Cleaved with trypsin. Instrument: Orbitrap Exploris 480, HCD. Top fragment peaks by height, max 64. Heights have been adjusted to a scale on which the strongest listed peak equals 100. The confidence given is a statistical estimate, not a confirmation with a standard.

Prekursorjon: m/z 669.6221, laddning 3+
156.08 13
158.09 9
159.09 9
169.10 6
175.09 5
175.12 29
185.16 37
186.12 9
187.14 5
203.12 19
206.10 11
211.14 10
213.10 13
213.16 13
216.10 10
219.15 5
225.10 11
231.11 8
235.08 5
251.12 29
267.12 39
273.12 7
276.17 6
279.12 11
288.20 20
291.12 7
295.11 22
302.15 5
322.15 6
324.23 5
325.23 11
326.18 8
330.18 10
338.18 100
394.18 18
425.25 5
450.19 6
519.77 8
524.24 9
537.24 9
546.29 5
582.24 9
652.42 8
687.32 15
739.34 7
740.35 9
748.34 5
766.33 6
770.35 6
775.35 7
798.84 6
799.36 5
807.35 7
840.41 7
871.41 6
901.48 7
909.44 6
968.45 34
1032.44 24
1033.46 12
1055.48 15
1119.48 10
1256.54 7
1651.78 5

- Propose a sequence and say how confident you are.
  M(+15.99)FVWGNHSPTM(+15.99)YADYR - almost certain, 99%

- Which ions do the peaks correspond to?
  338.18 y2+; 267.12 a2+; 968.45 y8-CH4SO+; 175.12 y1+; 1032.44 y8+; 295.11 b2+; 394.18 b3+; 1055.48 y9-CH4SO+; 687.32 y5+; 1119.48 y9+; 330.18 b3-CH4SO+; 159.09 imm. W; 158.09 y1-NH3+; 524.24 y4+; 231.11 b2-CH4SO+; 1256.54 y10+; 807.35 y13++; 322.15 int(HSP); 770.35 y6-CH4SO+; 798.84 y13-NH3++

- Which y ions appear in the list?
  y1, y2, y4, y5, y8, y9, y10 and y13.